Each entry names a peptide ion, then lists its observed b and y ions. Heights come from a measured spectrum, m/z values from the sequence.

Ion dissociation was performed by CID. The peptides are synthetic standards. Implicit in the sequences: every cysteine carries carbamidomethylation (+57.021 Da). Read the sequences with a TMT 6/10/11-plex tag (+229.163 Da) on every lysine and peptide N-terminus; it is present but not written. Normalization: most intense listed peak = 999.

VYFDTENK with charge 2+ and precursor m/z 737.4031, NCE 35
329.2386|240 b1
376.2757|90 y1
490.3187|220 y2
491.7558|60 y6++
492.3019|210 b2
573.2875|100 y7++
619.3613|70 y3
639.3704|110 b3
720.4089|999 y4
754.3973|669 b4
835.4359|170 y5
855.4450|50 b5
982.5043|210 y6
984.4876|170 b6
1098.5305|70 b7
1145.5676|410 y7

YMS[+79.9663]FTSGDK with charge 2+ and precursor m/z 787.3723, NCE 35
376.2757|999 y1
393.2336|170 b1
442.2398|40 y6++
491.3027|40 y2
524.2740|230 b2
525.7390|40 y7++
548.3242|130 y3
591.2592|80 y8++
635.3562|210 y4
691.2724|30 b3
736.4039|270 y5
838.3408|50 b4
883.4723|649 y6
1026.4205|20 b6
1050.4706|80 y7
1083.4420|190 b7
1181.5111|130 y8
1198.4689|440 b8

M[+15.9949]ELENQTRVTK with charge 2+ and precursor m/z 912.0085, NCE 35
376.2757|333 y1
377.2056|111 b1
477.3234|305 y2
506.2482|166 b2
538.3247|416 y7++
576.3918|166 y3
602.8460|28 y8++
619.3323|139 b3
659.3880|638 y9++
723.9093|222 y10++
724.3743|55 b10++
732.4929|194 y4
748.3749|527 b4
833.5406|721 y5
862.4178|333 b5
961.5992|83 y6
990.4764|55 b6
1075.6421|999 y7
1091.5240|111 b7
1204.6847|166 y8
1247.6251|222 b8
1317.7688|389 y9
1346.6936|111 b9
1446.8114|194 y10
1447.7412|361 b10

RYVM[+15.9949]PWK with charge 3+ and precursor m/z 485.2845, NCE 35
188.6415|10 y1++
193.6393|70 b1++
275.1710|70 b2++
281.6812|10 y2++
324.7052|190 b3++
330.2076|689 y3++
376.2757|569 y1
386.2713|70 b1
398.2229|629 b4++
403.7253|70 y4++
446.7492|60 b5++
453.2595|170 y5++
539.7889|140 b6++
549.3347|90 b2
562.3550|230 y2
648.4031|889 b3
659.4078|999 y3
795.4385|80 b4
806.4432|70 y4
905.5116|20 y5

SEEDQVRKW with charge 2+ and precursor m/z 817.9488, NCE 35
317.2022|40 b1
446.2448|120 b2
473.2952|220 y5++
530.8087|130 y6++
537.2749|30 b7++
562.3550|160 y2
575.2874|130 b3
595.3300|170 y7++
659.8513|40 y8++
690.3144|999 b4
715.9038|390 b8++
718.4562|80 y3
917.4413|70 b6
945.5831|799 y5
1060.6101|150 y6
1073.5425|100 b7
1189.6527|90 y7
1318.6953|40 y8